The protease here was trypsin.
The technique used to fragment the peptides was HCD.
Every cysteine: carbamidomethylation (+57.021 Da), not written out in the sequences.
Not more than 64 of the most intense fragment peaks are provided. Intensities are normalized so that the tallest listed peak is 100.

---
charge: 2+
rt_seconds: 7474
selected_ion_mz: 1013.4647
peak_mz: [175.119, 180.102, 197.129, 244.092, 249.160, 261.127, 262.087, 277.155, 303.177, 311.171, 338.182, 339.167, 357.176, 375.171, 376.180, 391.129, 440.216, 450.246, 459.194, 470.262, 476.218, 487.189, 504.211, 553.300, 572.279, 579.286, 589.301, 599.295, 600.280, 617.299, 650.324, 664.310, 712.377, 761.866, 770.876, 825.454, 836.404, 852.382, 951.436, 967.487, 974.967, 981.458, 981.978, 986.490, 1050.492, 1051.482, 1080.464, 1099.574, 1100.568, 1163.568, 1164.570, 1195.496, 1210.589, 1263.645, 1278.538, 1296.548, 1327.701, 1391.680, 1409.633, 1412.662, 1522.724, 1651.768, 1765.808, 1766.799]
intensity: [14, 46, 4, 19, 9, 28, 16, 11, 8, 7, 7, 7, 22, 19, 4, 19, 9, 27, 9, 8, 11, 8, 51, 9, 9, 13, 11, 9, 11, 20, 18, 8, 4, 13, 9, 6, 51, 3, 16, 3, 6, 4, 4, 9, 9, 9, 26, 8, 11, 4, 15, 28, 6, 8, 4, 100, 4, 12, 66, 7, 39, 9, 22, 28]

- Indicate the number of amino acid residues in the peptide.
  The peptide is 16 residues long.

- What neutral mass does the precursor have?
  Result 2024.915 Da; calc: (m/z − 1.00728) × 2.

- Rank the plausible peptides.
  IM[+15.9949]NELITDEDWAEFQR [secure, 99%]

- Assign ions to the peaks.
  1296.548 [y10]; 1409.633 [y11]; 836.404 [y6]; 504.211 [b4]; 1522.724 [y12]; 1195.496 [y9]; 261.127 [b2]; 1766.799 [y14 13C]; 450.246 [y3]; 1080.464 [y8]; 1765.808 [y14]; 357.176 [NEL internal]; 617.299 [b5]; 375.171 [b3]; 391.129 [M[+15.9949]NE internal]; 244.092 [NE internal]; 650.324 [y5]; 262.087 [M[+15.9949]N internal]; 951.436 [y7]; 175.119 [y1]; 761.866 [y12^2]; 579.286 [y4]; 589.301 [a5]; 600.280 [b5-17]; 476.218 [a4]; 440.216 [b4-64]; 553.300 [b5-64]; 1651.768 [y13]; 599.295 [b5-18]; 487.189 [b4-17]; 470.262 [NELI internal]; 303.177 [y2]; 339.167 [NEL-18 internal]; 311.171 [b3-64]; 1278.538 [y10-18]; 712.377 [b6-18]; 197.129 [b2-64]

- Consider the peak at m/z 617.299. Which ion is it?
  The peak at m/z 617.299 is b5: the first 5 residues (IMNEL), charge 1+.

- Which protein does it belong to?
  ATP synthase epsilon chain (atpC, Q6MGM8, Bdellovibrio bacteriovorus), residues 106 to 121.